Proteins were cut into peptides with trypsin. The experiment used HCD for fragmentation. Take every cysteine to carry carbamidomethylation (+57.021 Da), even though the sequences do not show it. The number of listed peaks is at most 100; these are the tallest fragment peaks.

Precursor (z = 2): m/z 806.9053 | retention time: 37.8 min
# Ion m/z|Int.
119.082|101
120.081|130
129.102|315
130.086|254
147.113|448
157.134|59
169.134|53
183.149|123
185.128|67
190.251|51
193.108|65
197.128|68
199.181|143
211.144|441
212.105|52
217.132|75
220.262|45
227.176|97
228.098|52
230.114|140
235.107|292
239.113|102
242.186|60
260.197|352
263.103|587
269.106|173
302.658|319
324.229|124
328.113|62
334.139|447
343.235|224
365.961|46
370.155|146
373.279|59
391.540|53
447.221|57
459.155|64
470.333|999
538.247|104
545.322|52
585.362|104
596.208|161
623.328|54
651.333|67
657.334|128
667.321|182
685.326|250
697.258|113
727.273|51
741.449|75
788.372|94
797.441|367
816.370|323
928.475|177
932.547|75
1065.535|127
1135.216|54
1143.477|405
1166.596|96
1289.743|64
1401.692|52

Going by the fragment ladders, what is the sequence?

The precursor sits at m/z 806.9053 with charge 2+, so the neutral mass is 1611.796 Da.

For the y series, read from the C-terminus and start from water plus a proton (19.018):
y1 147.113: +128.095 = K
y2 260.197: +113.084 = L/I
y3 373.279: +113.082 = L/I
y4 470.333: +97.054 = P
y5 585.362: +115.029 = D
y7 797.441: +212.079 = a gap that may be D + P (this step gives no order)
y8 928.475: +131.034 = M
y9 1065.535: +137.060 = H
y10 1166.596: +101.061 = T
Delta mass, final y ion to intact peptide (MH+): 446.21 = an unassigned stretch

The b-ion series, read from the N-terminus, with a start of 1.007 (one proton):
b2 263.103: +262.096 = a gap that may be D + F, or M + M (this step gives no order)
b3 334.139: +71.036 = A
b4 447.221: +113.082 = L/I
b6 685.326: +238.105 = a gap that may be H + T (this step gives no order)
b7 816.370: +131.044 = M
b ion 1143.477: +327.107 = an unassigned stretch

The steps fix <gap 262.096>ALTHM<gap 212.079>DPLLK, where a mass stands for residues that they leave open. Mass does not tell L from I, so L stands for either.

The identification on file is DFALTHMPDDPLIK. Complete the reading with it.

DF weighs 262.095, for the gap of 262.096.
PD weighs 212.080, for the gap of 212.079.
Total: 1611.797 Da calculated, 1611.796 Da from the precursor.

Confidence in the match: almost certain
What each peak is:
147.113	y1
260.197	y2
373.279	y3
470.333	y4
585.362	y5
797.441	y7
928.475	y8
1065.535	y9
1166.596	y10
263.103	b2
334.139	b3
447.221	b4
685.326	b6
816.370	b7
1143.477	b10
129.102	y1-18
130.086	y1-17
242.186	y2-18
667.321	b6-18
235.107	a2
657.334	a6
788.372	a7
157.134	int(AL-28)
183.149	int(PL-28)
185.128	int(AL)
199.181	int(LI-28)
211.144	int(PL)
227.176	int(LI)
239.113	int(TH)
269.106	int(HM)
324.229	int(PLI)
328.113	int(PDD)
370.155	int(THM)
459.155	int(MPDD)
538.247	int(PDDPL)
651.333	int(PDDPLI)
120.081	imm. F